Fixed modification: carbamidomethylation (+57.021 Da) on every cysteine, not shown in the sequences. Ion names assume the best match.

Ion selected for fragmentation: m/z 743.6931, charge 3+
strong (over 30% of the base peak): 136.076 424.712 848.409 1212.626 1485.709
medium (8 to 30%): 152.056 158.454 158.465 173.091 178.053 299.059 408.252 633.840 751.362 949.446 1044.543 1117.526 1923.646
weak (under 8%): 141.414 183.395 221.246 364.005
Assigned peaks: 136.076 imm(Y), 424.712 y8++, 751.362 y7, 848.409 y8, 949.446 y9, 1117.526 b11
Proposed peptide: VKAQGNMPAYGYTPPYTDGAK
Conf.: low, 60%
Lower-ranked matches: anything else (low, 40%)

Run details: The sample under study is from Escherichia coli. The study asks which proteins localize E. coli mRNAs to the cell poles. Polar transcripts tagged with MS2 binding sites, or an untagged binding-site control, were expressed in a minicell-producing strain. Proteins bound to MS2-GFP were pulled down from purified minicells with anti-GFP and identified by LC-MS/MS. Minicells purified and lysed; anti-GFP pull-down of MS2-GFP-bound mRNA-protein complexes; on-bead trypsin digestion, C18 stage tips; nano-UPLC (Easy-nLC1000) 240-min gradient on Q Exactive Plus, HCD; MaxQuant/Perseus analysis. For digestion, trypsin was used. Run on Q Exactive Plus. Where isotope peaks gave a fragment's charge, it was converted to its singly charged m/z.